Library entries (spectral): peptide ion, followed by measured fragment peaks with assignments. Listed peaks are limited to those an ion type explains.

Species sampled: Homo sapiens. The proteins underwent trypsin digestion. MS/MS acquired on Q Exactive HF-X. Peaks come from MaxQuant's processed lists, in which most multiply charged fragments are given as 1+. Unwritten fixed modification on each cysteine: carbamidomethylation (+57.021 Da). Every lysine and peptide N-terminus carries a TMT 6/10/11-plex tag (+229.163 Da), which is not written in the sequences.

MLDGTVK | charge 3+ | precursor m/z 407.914
104.053	27	imm. M
230.171	361	whole tag
238.176	11	y2++
333.217	89	a1+
359.250	29	y1-NH3+
361.211	271	b1+
376.277	999	y1+
446.302	37	a2+
474.296	160	b2+
475.345	261	y2+
589.323	283	b3+
646.345	175	b4+
719.397	66	a5+
729.382	72	b5-H2O+
747.392	39	b5+
Confidence in the match: confident

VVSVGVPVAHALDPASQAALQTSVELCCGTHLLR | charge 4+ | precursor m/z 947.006
101.071	157	imm. Q
110.072	442	imm. H
133.043	59	imm. C(cam)
141.103	37	int. PA-CO
157.134	33	int. AL-CO
159.113	32	int. VS-CO
169.098	62	int. PA
169.134	61	int. VP-CO
175.120	155	y1+
181.109	46	int. AH-CO
185.093	48	int. DP-CO
185.129	32	int. AL
187.108	30	int. VS
197.129	75	int. VP
209.104	87	int. AH
212.104	44	int. QT-H2O
213.088	49	int. DP
216.099	85	int. SQ
229.119	33	int. LD
230.114	38	int. QT
230.171	303	whole tag
238.119	46	int. PAS-H2O
242.151	69	int. LQ
256.130	52	int. PAS
268.167	95	int. PVA
280.141	31	int. AHA
287.136	50	int. ASQ
288.204	87	y2+
301.245	60	a1+
329.240	126	b1+
371.157	73	int. DPAS
384.189	58	int. PASQ
401.288	65	y3+
428.308	89	b2+
437.216	96	int. HALD
455.227	49	int. PASQA
515.341	87	b3+
526.264	45	int. PASQAA
538.348	65	y4+
614.410	69	b4+
671.432	424	b5+
696.418	75	y6+
742.506	61	a6+
770.500	567	b6+
856.446	63	y7+
867.554	135	b7+
966.622	112	b8+
1016.480	205	y8+
1037.659	156	b9+
1129.564	178	y9+
1146.724	65	a10+
1174.719	253	b10+
1245.756	263	b11+
1258.606	217	y10+
1357.673	98	y11+
1358.841	137	b12+
1444.706	144	y12+
1473.868	999	b13+
1545.755	166	y13+
1570.921	156	b14+
1641.959	304	b15+
1656.788	40	y14-NH3+
1673.813	84	y14+
1710.982	201	b16-H2O+
1728.994	116	b16+
1786.895	31	y15+
1839.039	106	b17-H2O+
1857.051	89	b17+
1928.088	248	b18+
1999.126	204	b19+
2112.212	38	b20+
Confidence in the match: confident

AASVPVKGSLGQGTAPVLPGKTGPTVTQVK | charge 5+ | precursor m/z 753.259
101.071	27	imm. Q
169.098	25	int. AP
169.134	231	int. VP-CO
186.088	39	int. GQ
197.129	225	int. VP
212.104	22	int. TQ-H2O
230.114	32	int. TQ
230.171	280	whole tag
268.167	28	int. APV
273.213	22	a1+
301.208	53	b1+
310.214	53	int. PVL
372.246	46	b2+
376.277	293	y1+
441.267	21	b3-H2O+
459.278	151	b3+
475.345	186	y2+
512.341	78	int. PGK
540.336	47	b4-H2O+
554.388	32	int. PVK
584.878	38	b8++
585.376	49	b8++ isotope
585.394	20	y3-H2O+
603.405	85	y3+
611.409	25	int. PVKG
613.389	25	int. PGKT
655.400	40	b5+
670.410	31	int. PGKTG
704.453	134	y4+
803.522	23	y5+
990.092	19	b17++
1001.624	25	y7+
1058.644	30	y8+
1111.728	277	b7+
1159.693	27	y9+
1227.785	52	a9+
1237.771	74	b9-H2O+
1255.781	227	b9+
1340.874	69	a10+
1350.856	49	b10-H2O+
1368.866	250	b10+
1425.888	172	b11+
1516.951	23	y10+
1525.952	38	a12+
1553.947	175	b12+
1573.975	59	y11+
1610.969	202	b13+
1653.010	38	y12-H2O+
1654.012	70	y12-NH3+
1671.026	999	y12+
1684.022	76	a14+
1694.005	172	b29++
1712.017	277	b14+
1755.058	72	a15+
1765.040	133	b15-H2O+
1783.051	351	b15+
1784.118	31	y13+
1883.184	28	y14+
Confidence in the match: confident

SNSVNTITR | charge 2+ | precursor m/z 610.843
112.087	66	imm. R-NH3
158.093	78	y1-NH3+
175.119	343	y1+
230.171	350	whole tag
259.141	95	y2-NH3+
276.168	42	y2+
289.208	23	a1+
317.203	53	b1+
389.251	32	y3+
403.251	12	a2+
431.245	22	b2+
490.282	25	a3+
518.277	94	b3+
587.316	12	y5-NH3+
589.354	12	a4+
601.840	40	prec-H2O++
602.332	68	prec-NH3++
604.341	19	y5+
617.347	134	b4+
703.405	17	y6+
731.392	128	b5+
790.443	33	y7+
804.443	31	a6+
814.427	28	b6-H2O+
832.438	143	b6+
887.461	14	y8-NH3+
904.489	34	y8+
917.526	12	a7+
927.516	13	b7-H2O+
945.522	13	b7+
1220.683	999	prec+
Confidence in the match: confident

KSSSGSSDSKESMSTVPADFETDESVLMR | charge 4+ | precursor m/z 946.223
102.055	17	imm. E
120.081	108	imm. F
141.103	116	int. PA-CO
158.093	18	y1-NH3+
169.098	97	int. PA
175.119	165	y1+
217.082	22	int. ES
230.171	218	whole tag
235.108	38	int. DF-CO
249.124	20	int. FE-CO
263.104	24	int. DF
277.119	26	int. FE
284.125	325	int. PAD
289.133	30	y2-NH3+
306.160	41	y2+
392.147	15	int. DFE
402.218	22	y3-NH3+
419.244	50	y3+
431.194	44	int. PADF
518.313	31	y4+
559.434	25	a1+
560.237	42	int. PADFE
587.430	55	b1+
605.345	126	y5+
674.461	21	b2+
733.499	22	a3+
734.388	221	y6+
761.493	36	b3+
820.531	28	a4+
848.526	34	b4+
849.414	96	y7+
905.547	26	b5+
950.463	237	y8+
964.584	19	a6+
992.580	37	b6+
1061.493	27	y9-H2O+
1079.504	110	y9+
1079.613	21	b7+
1194.640	246	b8+
1226.574	189	y10+
1281.671	17	b9+
1341.601	121	y11+
1412.639	106	y12+
1491.680	45	y13-H2O+
1509.692	504	y13+
1638.931	56	b10+
1739.978	39	a11+
1767.975	194	b11+
1827.011	80	a12+
1836.995	51	b12-H2O+
1855.006	281	b12+
1958.052	142	a13+
1968.033	60	b13-H2O+
1986.047	341	b13+
2045.083	152	a14+
2055.070	225	b14-H2O+
2073.079	607	b14+
2146.131	500	a15+
2156.117	999	b15-H2O+
2174.128	782	b15+
2245.201	249	a16+
2255.186	239	b16-H2O+
2273.196	368	b16+
2556.312	101	b19+
Confidence in the match: confident

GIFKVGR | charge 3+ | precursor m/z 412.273
112.087	97	imm. R-NH3
120.081	254	imm. F
158.093	127	y1-NH3+
175.120	394	y1+
215.115	53	y2-NH3+
230.171	999	whole tag
232.141	39	y2+
287.194	51	b1+
331.209	31	y3+
372.282	48	a2+
400.277	116	b2+
547.346	45	b3+
835.538	65	y5+
876.610	120	a4+
904.605	274	b4+
948.623	26	y6+
975.678	75	a5+
1003.674	53	b5+
1234.808	930	prec+
Confidence in the match: confident